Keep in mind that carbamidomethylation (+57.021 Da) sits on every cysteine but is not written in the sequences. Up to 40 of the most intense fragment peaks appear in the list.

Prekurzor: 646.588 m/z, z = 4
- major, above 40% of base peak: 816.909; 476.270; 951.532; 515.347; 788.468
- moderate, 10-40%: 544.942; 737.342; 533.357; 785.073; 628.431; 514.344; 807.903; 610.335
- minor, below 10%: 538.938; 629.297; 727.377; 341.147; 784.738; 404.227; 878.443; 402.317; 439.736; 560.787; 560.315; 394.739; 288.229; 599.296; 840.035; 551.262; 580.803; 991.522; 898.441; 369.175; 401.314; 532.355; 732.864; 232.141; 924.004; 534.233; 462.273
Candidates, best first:
#1 LHILPDVYPAGDEVLTIWM[Oxidation]ATGR - strong
Modified residues: oxidation on M19
Theoretical neutral mass: 2582.3203 Da
Matched intensity: 57%
Cleavages seen: 7 of 22
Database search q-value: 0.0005
Neutral mass: 2582.323 Da
Stretches of unproven order: L1-V7, P9-A10, G11-I17, A20-T21, G22-R23
Ion assignments:
| m/z | ion |
|---|---|
| 232.141 | y(2) |
| 404.227 | y(4) |
| 551.262 | y(5) |
| 737.342 | y(6) |
| 369.175 | y(6) 2+ |
| 732.864 | y(13) 2+ |
| 816.909 | y(15) 2+ |
| 898.441 | y(16) 2+ |
| 788.468 | b(7) |
| 394.739 | b(7) 2+ |
| 951.532 | b(8) |
| 476.270 | b(8) 2+ |
| 560.315 | b(10) 2+ |
| 924.004 | b(17) 2+ |
| 534.233 | y(5)-NH3 |
| 807.903 | y(15)-H2O 2+ |
| 341.147 | internal PAGD |

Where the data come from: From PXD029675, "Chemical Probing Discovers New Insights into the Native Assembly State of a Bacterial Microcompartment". Organism(s): Salmonella enterica subsp. enterica serovar Typhimurium str. LT2. Microcompartments cross-linked with DSSO (1 h, room temperature), quenched with DTT, S-Trap trypsin digestion; Orbitrap Fusion Lumos with ETD, MS2 or MS2-MS3 acquisition for cross-link identification. The protein sample was treated with trypsin for digestion. Measured on Orbitrap Fusion Lumos (CID).